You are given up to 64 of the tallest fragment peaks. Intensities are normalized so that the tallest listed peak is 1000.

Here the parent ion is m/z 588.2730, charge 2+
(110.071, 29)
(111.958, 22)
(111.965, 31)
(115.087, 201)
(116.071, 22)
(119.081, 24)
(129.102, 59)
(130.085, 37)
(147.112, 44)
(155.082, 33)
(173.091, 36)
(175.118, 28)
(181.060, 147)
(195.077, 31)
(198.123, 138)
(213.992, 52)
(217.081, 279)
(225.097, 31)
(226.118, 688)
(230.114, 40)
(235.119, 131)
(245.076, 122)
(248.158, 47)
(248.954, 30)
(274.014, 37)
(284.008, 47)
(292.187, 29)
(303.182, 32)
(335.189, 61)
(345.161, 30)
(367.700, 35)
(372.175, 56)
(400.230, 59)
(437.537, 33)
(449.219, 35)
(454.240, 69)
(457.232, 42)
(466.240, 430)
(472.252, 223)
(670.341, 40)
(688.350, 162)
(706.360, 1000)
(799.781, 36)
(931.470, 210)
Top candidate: DEPQPHHSTK (confidence 99%)
Modified residues: none
Theoretical neutral mass: 1174.5367 Da
Protein: tRNA (adenine(37)-N6)-methyltransferase (TRMO, Q9BU70)
Protein's organism: Homo sapiens
Neutral mass: 1174.531 Da
Stretches of unproven order: D1-E2, P3-Q4, P5-H6
What each peak is: y1 147.112, y2 248.158, y3 335.189, y4 472.252, y6 706.360, y8 931.470, y8++ 466.240, b2 245.076, y1-H2O 129.102, y1-NH3 130.085, y4-H2O 454.240, y6-H2O 688.350, y8-H2O++ 457.232, a2 217.081, int. PQ-CO 198.123, int. HS 225.097, int. PQ 226.118, int. PH 235.119, int. PHH 372.175, immonium H 110.071

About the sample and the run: Taxon: Homo sapiens. The method of fragmentation was HCD.